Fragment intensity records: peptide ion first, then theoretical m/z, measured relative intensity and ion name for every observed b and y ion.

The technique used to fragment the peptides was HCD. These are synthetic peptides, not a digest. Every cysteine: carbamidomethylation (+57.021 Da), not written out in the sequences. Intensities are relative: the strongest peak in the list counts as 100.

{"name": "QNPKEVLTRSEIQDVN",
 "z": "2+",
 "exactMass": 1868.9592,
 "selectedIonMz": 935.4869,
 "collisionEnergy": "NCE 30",
 "mz_array": [133.061,232.129,243.109,340.162,475.215,577.320,588.299,597.299,696.367,698.383,762.412,814.436,819.926,869.460,871.458,960.474,1061.522,1174.606,1273.675,1282.675,1395.759,1402.717,1627.865],
 "intensity_array": [34,17,54,13,34,7,9,11,14,21,22,52,100,51,13,18,38,47,42,21,15,43,43],
 "ion": ["y(1)","y(2)","b(2)","b(3)","y(4)","b(10)²⁺","y(5)","b(5)","b(6)","b(12)²⁺","b(13)²⁺","y(14)²⁺","b(14)²⁺","b(15)²⁺","y(15)²⁺","y(8)","y(9)","y(10)","y(11)","b(11)","b(12)","y(12)","y(14)"]}

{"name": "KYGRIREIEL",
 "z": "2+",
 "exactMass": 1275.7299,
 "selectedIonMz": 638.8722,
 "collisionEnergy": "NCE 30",
 "mz_array": [132.102,261.145,292.166,387.740,452.262,464.782,493.293,505.288,508.804,573.325,574.825,618.372,659.372,772.456],
 "intensity_array": [10,5,4,19,78,4,14,14,14,100,24,17,8,23],
 "ion": ["y(1)","y(2)","b(2)","b(6)²⁺","b(7)²⁺","y(7)²⁺","y(8)²⁺","b(4)","b(8)²⁺","b(9)²⁺","y(9)²⁺","b(5)","y(5)","y(6)"]}

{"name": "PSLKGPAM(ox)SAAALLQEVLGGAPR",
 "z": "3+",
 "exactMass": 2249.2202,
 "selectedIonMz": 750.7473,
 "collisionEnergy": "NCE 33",
 "mz_array": [175.119,185.092,242.150,272.172,298.176,343.209,399.713,400.230,426.271,443.229,457.252,463.756,478.747,483.293,514.266,549.784,570.336,606.326,651.382,662.868,669.404,726.898,726.912,791.419,798.447,885.450,926.505,956.487,1027.524,1039.589,1098.561,1152.674,1211.645,1223.711,1294.748,1324.729],
 "intensity_array": [8,13,11,28,6,6,4,20,9,6,100,4,19,4,38,49,66,29,10,11,50,8,8,18,67,4,84,6,13,55,22,18,16,13,6,7],
 "ion": ["y(1)","b(2)","b(5)²⁺","y(2)","b(3)","y(3)","b(8)²⁺","y(4)","b(4)","b(9)²⁺","y(5)","y(9)²⁺","b(10)²⁺","b(5)","b(11)²⁺","b(12)²⁺","y(6)","b(13)²⁺","b(7)","b(14)²⁺","y(7)","b(15)²⁺","y(15)²⁺","b(16)²⁺","y(8)","b(9)","y(9)","b(10)","b(11)","y(10)","b(12)","y(11)","b(13)","y(12)","y(13)","b(14)"]}

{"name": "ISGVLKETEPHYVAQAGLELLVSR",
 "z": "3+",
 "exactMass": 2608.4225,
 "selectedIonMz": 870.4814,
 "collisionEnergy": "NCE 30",
 "mz_array": [175.119,201.123,258.145,262.151,357.213,361.219,470.297,474.303,543.319,587.388,596.322,677.854,716.430,727.388,762.906,778.433,826.936,826.960,829.514,862.454,886.536,890.965,891.481,1006.526,1054.578,1070.573,1085.631,1127.115,1156.668,1191.637,1255.737,1418.800],
 "intensity_array": [21,25,16,11,32,6,21,7,14,12,100,61,23,40,30,8,51,51,14,31,72,8,33,15,10,38,41,11,88,14,48,23],
 "ion": ["y(1)","b(2)","b(3)","y(2)","b(4)","y(3)","b(5)","y(4)","y(10)²⁺","y(5)","b(11)²⁺","b(12)²⁺","y(6)","b(13)²⁺","b(14)²⁺","y(14)²⁺","b(15)²⁺","y(15)²⁺","y(7)","b(16)²⁺","y(8)","b(17)²⁺","y(16)²⁺","y(18)²⁺","b(10)","y(19)²⁺","y(10)","y(20)²⁺","y(11)","b(11)","y(12)","y(13)"]}

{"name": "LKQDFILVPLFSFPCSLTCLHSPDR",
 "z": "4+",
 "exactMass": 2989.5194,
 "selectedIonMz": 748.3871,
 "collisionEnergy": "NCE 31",
 "mz_array": [175.119,242.186,243.140,306.148,370.245,373.216,387.199,429.758,474.231,481.555,485.272,527.818,530.578,593.288,611.290,632.340,673.303,678.657,701.411,721.829,724.374,745.424,795.364,823.471,838.880,858.508,874.435,884.404,912.414,957.577,968.956,985.452,1017.482,1098.536,1167.714,1185.568,1345.599,1442.651],
 "intensity_array": [21,5,3,2,1,2,21,3,29,10,4,2,4,7,20,10,11,7,2,100,7,24,16,1,11,26,1,11,15,26,2,15,14,5,2,10,4,24],
 "ion": ["y(1)","b(2)","b(4)²⁺","y(5)²⁺","b(3)","b(6)²⁺","y(3)","b(7)²⁺","y(4)","y(12)³⁺","b(4)","b(9)²⁺","y(13)³⁺","y(10)²⁺","y(5)","b(5)","y(11)²⁺","y(17)³⁺","b(12)²⁺","y(12)²⁺","y(6)","b(6)","y(13)²⁺","b(14)²⁺","y(14)²⁺","b(7)","y(22)³⁺","y(7)","y(15)²⁺","b(8)","y(16)²⁺","y(8)","y(17)²⁺","y(9)","b(10)","y(10)","y(11)","y(12)"]}

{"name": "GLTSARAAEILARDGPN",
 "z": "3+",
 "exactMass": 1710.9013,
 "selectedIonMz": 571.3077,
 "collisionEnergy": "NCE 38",
 "mz_array": [133.061,171.113,230.114,272.160,287.135,364.706,371.696,402.162,428.238,429.227,558.263,577.830,629.300,641.847,655.881,657.368,677.365,713.394,720.881,728.405,741.905,742.384,771.405,855.468,857.448,970.532,984.511,1055.548,1083.616,1126.585],
 "intensity_array": [7,26,26,6,6,1,3,3,1,2,17,6,89,3,3,7,13,9,42,11,13,74,100,15,79,19,7,3,1,6],
 "ion": ["y(1)","b(2)","y(2)","b(3)","y(3)","b(8)²⁺","y(7)²⁺","y(4)","y(8)²⁺","b(9)²⁺","y(5)","b(12)²⁺","y(6)","y(12)²⁺","b(13)²⁺","b(7)","y(13)²⁺","b(14)²⁺","y(14)²⁺","b(8)","b(15)²⁺","y(7)","y(15)²⁺","y(8)","b(9)","b(10)","y(9)","y(10)","b(11)","y(11)"]}

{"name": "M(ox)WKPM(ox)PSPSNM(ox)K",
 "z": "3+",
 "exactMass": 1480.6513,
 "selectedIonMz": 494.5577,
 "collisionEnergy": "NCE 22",
 "mz_array": [147.113,296.642,334.122,353.656,388.684,402.183,445.699,462.217,495.223,510.728,574.776,592.276,667.815,679.308,706.305,776.361,890.390],
 "intensity_array": [2,7,4,10,11,3,59,1,100,6,13,87,9,2,8,17,3],
 "ion": ["y(1)","y(5)²⁺","b(2)","b(5)²⁺","y(7)²⁺","b(6)²⁺","b(7)²⁺","b(3)","y(4)","y(9)²⁺","y(10)²⁺","y(5)","y(11)²⁺","y(6)","b(5)","y(7)","b(7)"]}

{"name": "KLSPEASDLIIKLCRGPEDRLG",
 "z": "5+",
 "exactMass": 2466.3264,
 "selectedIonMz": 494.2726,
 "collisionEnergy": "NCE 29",
 "mz_array": [189.123,242.186,278.160,329.218,345.224,426.271,434.231,450.238,460.251,471.926,509.621,530.254,547.315,555.314,585.658,586.796,589.294,614.668,626.351,638.347,650.843,681.362,707.385,708.377,760.411,763.927,820.469,828.410],
 "intensity_array": [12,14,6,23,10,22,9,4,5,19,34,10,48,37,40,27,22,94,19,100,40,6,61,10,8,26,7,5],
 "ion": ["y(2)","b(2)","b(5)²⁺","b(3)","y(3)","b(4)","y(11)³⁺","y(8)²⁺","y(4)","y(12)³⁺","y(13)³⁺","y(9)²⁺","y(14)³⁺","b(5)","y(15)³⁺","y(10)²⁺","y(5)","y(16)³⁺","b(6)","y(17)³⁺","y(11)²⁺","y(18)³⁺","y(12)²⁺","b(19)³⁺","b(20)³⁺","y(13)²⁺","y(14)²⁺","b(8)"]}

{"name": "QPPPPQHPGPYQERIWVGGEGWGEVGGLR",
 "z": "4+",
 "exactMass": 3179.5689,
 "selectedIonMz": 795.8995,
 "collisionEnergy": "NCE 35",
 "mz_array": [175.119,226.119,323.171,402.246,420.224,501.314,630.357,687.378,800.401,873.458,930.479,953.476,985.826,993.003,1033.521,1061.535,1116.543,1123.061,1151.572,1173.565,1200.098,1272.633,1381.183],
 "intensity_array": [99,57,32,56,43,52,19,100,12,19,37,40,10,8,8,11,8,9,18,32,85,10,10],
 "ion": ["y(1)","b(2)","b(3)","y(4)","b(4)","y(5)","y(6)","y(7)","y(22)³⁺","y(8)","y(9)","y(26)³⁺","y(27)³⁺","y(18)²⁺","b(10)","b(19)²⁺","y(11)","y(20)²⁺","y(21)²⁺","y(12)","y(22)²⁺","y(13)","y(25)²⁺"]}